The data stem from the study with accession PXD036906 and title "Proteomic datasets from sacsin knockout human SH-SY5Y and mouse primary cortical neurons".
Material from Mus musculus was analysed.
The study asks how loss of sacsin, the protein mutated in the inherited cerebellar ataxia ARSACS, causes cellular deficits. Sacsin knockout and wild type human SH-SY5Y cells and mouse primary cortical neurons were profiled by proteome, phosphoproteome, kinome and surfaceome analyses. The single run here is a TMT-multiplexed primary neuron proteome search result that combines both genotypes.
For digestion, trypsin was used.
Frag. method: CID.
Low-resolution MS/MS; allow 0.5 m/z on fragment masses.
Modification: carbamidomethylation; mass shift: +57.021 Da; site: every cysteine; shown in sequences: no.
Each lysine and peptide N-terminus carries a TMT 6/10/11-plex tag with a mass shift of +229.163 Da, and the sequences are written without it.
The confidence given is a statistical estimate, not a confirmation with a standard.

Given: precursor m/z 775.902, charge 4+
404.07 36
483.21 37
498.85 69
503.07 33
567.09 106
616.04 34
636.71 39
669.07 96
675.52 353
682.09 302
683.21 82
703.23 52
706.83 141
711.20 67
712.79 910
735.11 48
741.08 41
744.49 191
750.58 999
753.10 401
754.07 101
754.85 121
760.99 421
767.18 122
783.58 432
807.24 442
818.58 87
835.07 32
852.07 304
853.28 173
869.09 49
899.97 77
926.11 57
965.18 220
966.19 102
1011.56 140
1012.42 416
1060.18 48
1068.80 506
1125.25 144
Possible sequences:
* SPGQLQRPTGVAVDTNGDIIVADYDNR - 99%
Modifications: only the fixed ones; Elemental formula: C129[13C]4H215N38[15N]O46; Theoretical neutral mass: 3099.5788 Da; Intensity explained: 44%; Backbone bonds with an ion: 13 of 26; Protein: Tripartite motif-containing protein 3 (Trim3, Q9R1R2); Residues: 529-555; Precursor neutral mass: 3099.579 Da
Labelled peaks:
404.07	y3
483.21	y8++
498.85	b7++
567.09	y4
682.09	y5
683.21	y5 isotope
711.20	b12++
735.11	y6-H2O
753.10	y6
754.07	y6 isotope
760.99	b13++
818.58	b14++
852.07	y7
869.09	b15++
926.11	b16++
965.18	y8
966.19	y8 isotope
1012.42	b18++
1068.80	b19++
1125.25	b20++